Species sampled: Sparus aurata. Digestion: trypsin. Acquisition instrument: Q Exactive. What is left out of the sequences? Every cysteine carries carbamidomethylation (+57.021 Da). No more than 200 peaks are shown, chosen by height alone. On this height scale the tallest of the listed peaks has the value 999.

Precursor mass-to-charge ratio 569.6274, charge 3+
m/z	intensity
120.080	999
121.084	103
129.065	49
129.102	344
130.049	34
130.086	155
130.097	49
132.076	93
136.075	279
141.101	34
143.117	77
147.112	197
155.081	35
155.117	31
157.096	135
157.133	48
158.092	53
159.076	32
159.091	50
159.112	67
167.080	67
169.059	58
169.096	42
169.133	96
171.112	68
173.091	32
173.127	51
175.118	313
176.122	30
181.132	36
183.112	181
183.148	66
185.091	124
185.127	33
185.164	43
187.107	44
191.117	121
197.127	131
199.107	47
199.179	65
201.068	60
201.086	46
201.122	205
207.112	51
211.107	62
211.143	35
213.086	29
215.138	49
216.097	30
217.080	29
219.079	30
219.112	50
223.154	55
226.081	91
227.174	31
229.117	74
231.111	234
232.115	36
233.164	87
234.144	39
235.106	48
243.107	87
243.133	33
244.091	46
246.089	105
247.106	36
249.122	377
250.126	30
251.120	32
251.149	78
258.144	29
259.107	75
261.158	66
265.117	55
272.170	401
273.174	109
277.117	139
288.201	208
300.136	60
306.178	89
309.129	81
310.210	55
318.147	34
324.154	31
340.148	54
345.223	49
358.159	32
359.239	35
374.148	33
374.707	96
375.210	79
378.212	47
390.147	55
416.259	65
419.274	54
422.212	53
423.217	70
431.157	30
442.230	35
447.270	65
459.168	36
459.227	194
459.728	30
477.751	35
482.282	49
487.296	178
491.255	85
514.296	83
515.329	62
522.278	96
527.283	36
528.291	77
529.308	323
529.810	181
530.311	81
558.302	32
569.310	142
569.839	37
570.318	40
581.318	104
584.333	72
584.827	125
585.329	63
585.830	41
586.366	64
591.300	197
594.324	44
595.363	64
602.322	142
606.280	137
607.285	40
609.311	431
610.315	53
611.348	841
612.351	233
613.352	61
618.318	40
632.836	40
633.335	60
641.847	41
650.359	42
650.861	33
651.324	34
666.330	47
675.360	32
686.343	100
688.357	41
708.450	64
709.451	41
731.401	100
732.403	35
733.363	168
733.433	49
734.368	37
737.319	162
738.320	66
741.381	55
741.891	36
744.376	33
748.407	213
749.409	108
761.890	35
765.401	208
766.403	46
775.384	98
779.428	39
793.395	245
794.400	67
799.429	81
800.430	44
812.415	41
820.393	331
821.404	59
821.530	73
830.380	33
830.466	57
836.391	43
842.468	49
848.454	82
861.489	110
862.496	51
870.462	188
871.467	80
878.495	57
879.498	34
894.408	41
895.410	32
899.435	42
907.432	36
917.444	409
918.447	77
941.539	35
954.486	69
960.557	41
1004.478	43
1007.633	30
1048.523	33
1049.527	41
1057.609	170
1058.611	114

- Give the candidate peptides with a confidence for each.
  1. EFMNQPVLHPPELR: 99%

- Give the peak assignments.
  * 120.080 = immonium F
* 611.348 = y5
* 249.122 = a2
* 529.308 = y9(2+)
* 175.118 = y1
* 612.351 = y5 isotope
* 748.407 = y6
* 288.201 = y2
* 529.810 = y9(2+) isotope
* 1057.609 = y9
* 277.117 = b2
* 584.827 = y10-NH3(2+)
* 1058.611 = y9 isotope
* 861.489 = y7
* 749.409 = y6 isotope
* 121.084 = immonium F isotope
* 374.707 = y6(2+)
* 306.178 = y5(2+)
* 514.296 = y4
* 530.311 = y9(2+) 2nd isotope
* 375.210 = y6(2+) isotope
* 259.107 = b2-H2O
* 584.333 = y10-H2O(2+)
* 447.270 = PVLH internal
* 585.329 = y10-NH3(2+) isotope
* 613.352 = y5 2nd isotope
* 310.210 = PVL internal
* 390.147 = b3-H2O
* 158.092 = y1-NH3
* 862.496 = y7 isotope
* 594.324 = y5-NH3
* 650.359 = y11(2+)
* 585.830 = y10-NH3(2+) 2nd isotope
* 960.557 = y8
* 641.847 = y11-NH3(2+)
* 650.861 = y11(2+) isotope
* 374.148 = MNQ internal
* 324.154 = PPE internal
* 176.122 = y1 isotope
* 250.126 = a2 isotope

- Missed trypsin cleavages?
  It has none.

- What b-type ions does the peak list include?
  b2.